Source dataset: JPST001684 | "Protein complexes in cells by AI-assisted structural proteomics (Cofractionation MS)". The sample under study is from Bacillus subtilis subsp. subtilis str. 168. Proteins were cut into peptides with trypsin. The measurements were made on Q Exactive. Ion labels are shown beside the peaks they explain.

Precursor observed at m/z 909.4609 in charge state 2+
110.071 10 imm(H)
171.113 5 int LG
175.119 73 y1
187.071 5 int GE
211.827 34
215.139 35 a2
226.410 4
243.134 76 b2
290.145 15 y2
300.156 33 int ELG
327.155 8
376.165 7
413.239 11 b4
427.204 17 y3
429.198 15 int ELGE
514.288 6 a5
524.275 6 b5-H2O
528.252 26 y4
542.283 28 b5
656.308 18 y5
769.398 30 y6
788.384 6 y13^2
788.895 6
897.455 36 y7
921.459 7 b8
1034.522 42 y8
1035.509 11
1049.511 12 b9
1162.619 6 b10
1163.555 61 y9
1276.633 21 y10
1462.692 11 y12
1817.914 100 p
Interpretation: IELGEIEHQLQTHDR (confidence 0.99)
Modified residues: none; Theoretical neutral mass: 1816.9068 Da; Bond coverage: 13 of 14; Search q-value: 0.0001; Protein match: Surfactin synthase subunit 1 (srfAA, P27206); Location: 1912-1926; Species: Bacillus subtilis; Precursor neutral mass: 1816.907 Da